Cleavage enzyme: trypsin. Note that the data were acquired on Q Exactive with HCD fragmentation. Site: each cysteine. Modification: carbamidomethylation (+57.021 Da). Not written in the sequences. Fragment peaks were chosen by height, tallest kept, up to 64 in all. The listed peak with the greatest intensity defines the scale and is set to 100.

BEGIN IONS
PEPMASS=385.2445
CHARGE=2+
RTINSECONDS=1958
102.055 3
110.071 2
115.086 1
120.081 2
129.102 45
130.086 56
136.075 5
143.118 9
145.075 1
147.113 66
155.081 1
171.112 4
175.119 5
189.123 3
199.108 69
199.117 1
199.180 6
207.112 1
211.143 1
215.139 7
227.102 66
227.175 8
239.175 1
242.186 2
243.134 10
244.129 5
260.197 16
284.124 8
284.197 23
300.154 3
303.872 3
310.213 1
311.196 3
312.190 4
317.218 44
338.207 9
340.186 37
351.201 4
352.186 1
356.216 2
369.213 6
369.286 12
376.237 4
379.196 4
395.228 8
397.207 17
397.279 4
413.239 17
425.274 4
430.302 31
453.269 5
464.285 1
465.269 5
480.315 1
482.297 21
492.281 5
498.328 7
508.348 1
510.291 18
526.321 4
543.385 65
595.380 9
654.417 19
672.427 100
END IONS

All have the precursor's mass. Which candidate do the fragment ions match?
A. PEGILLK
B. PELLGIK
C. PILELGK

The answer is B, PELLGIK. For the b and y ions, the match counts are 8 for A, 10 for B and 5 for C.

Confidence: confident
Fragment annotation: {"immonium E": 102.055, "y1-H2O": 129.102, "y1-NH3": 130.086, "internal LG-CO": 143.118, "y1": 147.113, "internal LG": 171.112, "a2": 199.108, "internal LL-CO": 199.180, "internal EL-CO": 215.139, "b2": 227.102, "internal LL": 227.175, "y2-H2O": 242.186, "internal EL": 243.134, "y2": 260.197, "internal LLG": 284.197, "a3": 312.190, "y3": 317.218, "internal ELL-H2O": 338.207, "b3": 340.186, "internal ELL": 356.216, "p-H2O²⁺": 376.237, "internal LLGI": 397.279, "internal ELLG": 413.239, "a4": 425.274, "y4": 430.302, "b4": 453.269, "a5": 482.297, "b5-H2O": 492.281, "b5": 510.291, "y5": 543.385, "y6-H2O": 654.417, "y6": 672.427}